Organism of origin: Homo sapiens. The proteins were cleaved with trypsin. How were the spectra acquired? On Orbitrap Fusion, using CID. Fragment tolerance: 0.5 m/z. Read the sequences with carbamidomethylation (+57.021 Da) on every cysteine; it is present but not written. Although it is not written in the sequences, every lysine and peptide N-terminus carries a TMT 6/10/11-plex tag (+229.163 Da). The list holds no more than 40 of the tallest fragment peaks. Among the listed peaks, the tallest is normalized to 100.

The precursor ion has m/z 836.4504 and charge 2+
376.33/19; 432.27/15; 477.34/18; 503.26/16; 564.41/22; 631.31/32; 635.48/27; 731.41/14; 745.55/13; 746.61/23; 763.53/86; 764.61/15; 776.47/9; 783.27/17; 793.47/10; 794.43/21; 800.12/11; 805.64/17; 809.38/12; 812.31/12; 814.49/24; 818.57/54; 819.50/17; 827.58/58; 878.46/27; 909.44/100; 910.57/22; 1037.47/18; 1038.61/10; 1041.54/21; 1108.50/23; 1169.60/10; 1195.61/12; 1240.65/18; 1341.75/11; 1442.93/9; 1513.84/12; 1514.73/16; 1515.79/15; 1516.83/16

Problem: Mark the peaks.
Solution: 376.33 y1 | 477.34 y2 | 564.41 y3 | 635.48 y4 | 763.53 y5 | 878.46 y6 | 1041.54 y7 | 1169.60 y8 | 1240.65 y9 | 1341.75 y10 | 432.27 b2 | 503.26 b3 | 631.31 b4 | 794.43 b5 | 909.44 b6 | 1037.47 b7 | 1108.50 b8 | 1195.61 b9 | 776.47 b5-H2O | 827.58 precursor-H2O²⁺ | 764.61 y5 M+1 | 910.57 b6 M+1 | 1038.61 b7 M+1

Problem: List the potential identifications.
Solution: {"TTAQYDQASTK": "99%"}

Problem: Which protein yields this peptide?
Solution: Centromere protein F (CENPF, P49454), residues 346 to 356.